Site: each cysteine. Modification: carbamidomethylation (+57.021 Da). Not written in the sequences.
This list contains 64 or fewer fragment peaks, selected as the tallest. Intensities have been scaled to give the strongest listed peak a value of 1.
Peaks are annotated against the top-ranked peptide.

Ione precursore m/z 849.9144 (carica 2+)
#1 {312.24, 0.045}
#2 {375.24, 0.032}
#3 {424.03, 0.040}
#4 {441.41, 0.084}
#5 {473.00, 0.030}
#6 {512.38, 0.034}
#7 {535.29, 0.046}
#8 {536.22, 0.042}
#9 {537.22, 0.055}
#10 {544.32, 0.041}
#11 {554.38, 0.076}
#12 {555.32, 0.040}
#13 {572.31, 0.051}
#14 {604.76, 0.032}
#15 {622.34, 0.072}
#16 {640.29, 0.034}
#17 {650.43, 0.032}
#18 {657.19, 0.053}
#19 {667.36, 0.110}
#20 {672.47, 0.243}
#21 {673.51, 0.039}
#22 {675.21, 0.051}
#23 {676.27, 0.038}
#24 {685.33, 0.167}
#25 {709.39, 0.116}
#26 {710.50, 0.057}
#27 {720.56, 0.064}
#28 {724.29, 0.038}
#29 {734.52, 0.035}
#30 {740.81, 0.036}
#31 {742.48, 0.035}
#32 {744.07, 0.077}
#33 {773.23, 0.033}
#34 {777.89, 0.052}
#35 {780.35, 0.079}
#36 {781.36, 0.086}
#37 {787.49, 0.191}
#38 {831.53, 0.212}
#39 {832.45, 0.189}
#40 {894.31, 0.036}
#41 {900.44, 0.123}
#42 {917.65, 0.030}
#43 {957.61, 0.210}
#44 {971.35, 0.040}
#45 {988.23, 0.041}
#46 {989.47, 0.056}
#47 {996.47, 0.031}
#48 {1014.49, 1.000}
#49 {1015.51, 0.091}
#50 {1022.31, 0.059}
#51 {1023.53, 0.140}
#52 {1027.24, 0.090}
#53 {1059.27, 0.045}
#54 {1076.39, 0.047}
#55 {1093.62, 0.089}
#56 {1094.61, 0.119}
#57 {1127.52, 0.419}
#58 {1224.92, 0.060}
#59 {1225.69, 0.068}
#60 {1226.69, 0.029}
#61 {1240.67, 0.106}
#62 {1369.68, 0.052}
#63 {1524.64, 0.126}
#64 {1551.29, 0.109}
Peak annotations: 512.38 y4 | 672.47 y5 +C | 787.49 y6 +D | 900.44 y7 +L | 957.61 y8 +G | 1014.49 y9 +G | 1127.52 y10 +I | 1240.67 y11 +L | 777.89 y14^2+ +GQE | 572.31 b6 | 685.33 b7 +I | 742.48 b8 +G | 1524.64 b15 | 996.47 y9-H2O | 441.41 b5-H2O | 554.38 b6-H2O | 667.36 b7-H2O | 724.29 b8-H2O | 781.36 b9-H2O | 544.32 a6 | 673.51 y5 isotope | 1015.51 y9 isotope
Sequences that fit: {"SGGQELIGGLDCTVHR": "near certain, 99%"}
Theoretical neutral mass: 1697.8155 Da; Error: -0.7 ppm; Intensity explained: 56%; Bond coverage: 10 of 15; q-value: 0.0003; From protein: glutaminase (Os02g0130100, A3A2S3); Location: 94-109; Taxon: Oryza sativa; Observed mass: 1697.814 Da; Stretches of unproven order: S1-G2, G3-E5, T13-H15

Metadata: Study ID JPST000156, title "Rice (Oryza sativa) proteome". Source species: Oryza sativa. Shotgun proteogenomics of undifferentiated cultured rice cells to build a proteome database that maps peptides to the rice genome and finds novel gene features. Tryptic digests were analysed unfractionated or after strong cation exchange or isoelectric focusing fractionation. Sample details: material: undifferentiated cultured cells; extract: tryptic digest. The digestion used trypsin. Instrument of acquisition: LTQ Orbitrap. Fragments were measured at unit resolution, so match them within 0.5 m/z.